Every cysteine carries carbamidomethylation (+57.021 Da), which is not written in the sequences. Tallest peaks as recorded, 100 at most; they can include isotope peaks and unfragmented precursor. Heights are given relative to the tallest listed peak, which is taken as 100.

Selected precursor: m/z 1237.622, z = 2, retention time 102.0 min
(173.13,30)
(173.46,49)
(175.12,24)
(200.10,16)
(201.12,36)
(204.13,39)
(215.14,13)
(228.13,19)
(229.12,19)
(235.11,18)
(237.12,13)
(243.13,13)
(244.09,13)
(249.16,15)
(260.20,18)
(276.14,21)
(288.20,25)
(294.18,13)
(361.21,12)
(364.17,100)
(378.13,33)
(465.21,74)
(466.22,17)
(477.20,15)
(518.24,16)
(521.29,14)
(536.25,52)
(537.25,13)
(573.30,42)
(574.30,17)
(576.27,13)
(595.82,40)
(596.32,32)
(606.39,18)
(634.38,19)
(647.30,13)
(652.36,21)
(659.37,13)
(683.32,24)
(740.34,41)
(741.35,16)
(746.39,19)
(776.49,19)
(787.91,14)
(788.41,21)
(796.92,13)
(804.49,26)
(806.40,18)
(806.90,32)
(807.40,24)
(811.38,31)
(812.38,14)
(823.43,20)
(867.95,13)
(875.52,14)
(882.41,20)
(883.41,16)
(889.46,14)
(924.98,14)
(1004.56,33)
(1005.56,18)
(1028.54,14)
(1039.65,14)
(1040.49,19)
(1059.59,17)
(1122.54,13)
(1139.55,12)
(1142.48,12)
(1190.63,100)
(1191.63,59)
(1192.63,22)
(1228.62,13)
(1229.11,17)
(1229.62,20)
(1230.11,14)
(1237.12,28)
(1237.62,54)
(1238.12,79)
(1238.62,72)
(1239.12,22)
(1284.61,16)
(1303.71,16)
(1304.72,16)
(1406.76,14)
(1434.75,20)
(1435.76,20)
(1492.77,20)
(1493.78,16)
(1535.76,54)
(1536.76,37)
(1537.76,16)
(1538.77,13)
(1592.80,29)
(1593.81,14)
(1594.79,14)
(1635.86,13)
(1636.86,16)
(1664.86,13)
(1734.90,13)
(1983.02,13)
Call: RHLNIGIAEADLMGTAAGFATCGK [0.99]
Chemical formula: C105H172N32O33S2
Calculated monoisotopic mass: 2473.2206 Da
Share of listed intensity explained: 60%
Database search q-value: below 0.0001
Taxon: Fusobacterium nucleatum
Neutral mass: 2473.229 Da
Annotated peaks: 1190.63 (b11), 364.17 (y3), 1238.12 (p^2 M+1), 465.21 (y4), 1238.62 (p^2 M+2), 1191.63 (b11 M+1), 1237.62 (p^2), 536.25 (y5), 740.34 (y7), 204.13 (y2), 201.12 (int. DL-CO), 1004.56 (b9), 811.38 (y8), 804.49 (b7), 683.32 (y6), 1192.63 (b11 M+2), 1239.12 (p^2 M+3), 652.36 (b12^2), 788.41 (b15-H2O^2 M+1), 276.14 (int. AGF), 1434.75 (b13), 1435.76 (b13 M+1), 823.43 (b16-H2O^2), 882.41 (y9), 1229.62 (p-NH3^2 M+1), 229.12 (int. DL), 228.13 (int. LN), 634.38 (b5), 776.49 (a7), 1040.49 (y11), 746.39 (b14^2), 1005.56 (b9 M+1), 606.39 (a5), 466.22 (y4 M+1), 1229.11 (p-NH3^2), 200.10 (int. AAG), 1303.71 (b12), 518.24 (y5-H2O), 1284.61 (y13), 883.41 (y9 M+1), 741.35 (y7 M+1), 1304.72 (b12 M+1), 1406.76 (a13), 787.91 (b15-H2O^2), 812.38 (y8 M+1), 875.52 (b8), 521.29 (b4), 537.25 (y5 M+1), 1734.90 (b17), 796.92 (b15^2), 867.95 (b17^2), 1228.62 (p-H2O^2)

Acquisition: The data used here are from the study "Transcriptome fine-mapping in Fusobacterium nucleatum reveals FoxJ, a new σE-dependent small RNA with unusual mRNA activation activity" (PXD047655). The sample analysed here came from Fusobacterium nucleatum subsp. nucleatum ATCC 23726. The sample: strain: ATCC 23726; material: cells; genome: NZ_CP028109.1. Protein cleavage by trypsin. Fragmentation by HCD; spectra measured on Orbitrap Fusion.